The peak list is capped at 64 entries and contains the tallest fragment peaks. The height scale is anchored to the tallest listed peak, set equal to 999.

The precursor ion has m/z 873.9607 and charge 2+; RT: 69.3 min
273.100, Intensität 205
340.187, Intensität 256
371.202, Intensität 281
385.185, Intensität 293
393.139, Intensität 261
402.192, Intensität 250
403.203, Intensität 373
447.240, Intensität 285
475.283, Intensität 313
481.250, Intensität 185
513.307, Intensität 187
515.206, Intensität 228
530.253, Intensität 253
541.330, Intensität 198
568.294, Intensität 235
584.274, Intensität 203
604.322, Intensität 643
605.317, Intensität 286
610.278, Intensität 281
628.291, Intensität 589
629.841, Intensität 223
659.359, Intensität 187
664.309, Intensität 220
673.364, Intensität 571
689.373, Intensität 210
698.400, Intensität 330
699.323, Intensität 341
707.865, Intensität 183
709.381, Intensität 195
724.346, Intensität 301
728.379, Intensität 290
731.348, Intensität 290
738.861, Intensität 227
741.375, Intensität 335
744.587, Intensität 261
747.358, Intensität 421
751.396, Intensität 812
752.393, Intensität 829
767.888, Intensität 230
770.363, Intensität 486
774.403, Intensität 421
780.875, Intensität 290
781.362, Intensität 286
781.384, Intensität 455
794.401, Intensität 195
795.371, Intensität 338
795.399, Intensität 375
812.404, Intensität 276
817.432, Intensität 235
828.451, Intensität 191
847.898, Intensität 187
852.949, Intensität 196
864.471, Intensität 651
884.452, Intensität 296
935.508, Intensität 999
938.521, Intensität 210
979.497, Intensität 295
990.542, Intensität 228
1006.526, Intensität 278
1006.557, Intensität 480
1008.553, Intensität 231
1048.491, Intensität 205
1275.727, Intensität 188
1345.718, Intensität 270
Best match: ISSNPELAAIFESIQK
Estimated confidence: 0.99
Share of listed intensity explained: 38%
Bond coverage: 9 of 15
Neutral mass: 1745.907 Da
Fragment ions:
b4+: 402.192
y4+: 475.283
y5+: 604.322
b6-H2O+: 610.278
b6+: 628.291
y12++: 673.364
b7-NH3+: 724.346
b7+: 741.375
y6+: 751.396
b8-H2O+: 794.401
b8-NH3+: 795.371
b8+: 812.404
y15++: 817.432
y7+: 864.471
y8+: 935.508
b10-NH3+: 979.497
y9+: 1006.557
y12+: 1345.718

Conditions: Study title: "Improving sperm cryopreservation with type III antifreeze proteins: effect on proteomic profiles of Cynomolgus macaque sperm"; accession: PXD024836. Proteins were cut into peptides with trypsin. Acquisition was done on timsTOF Pro.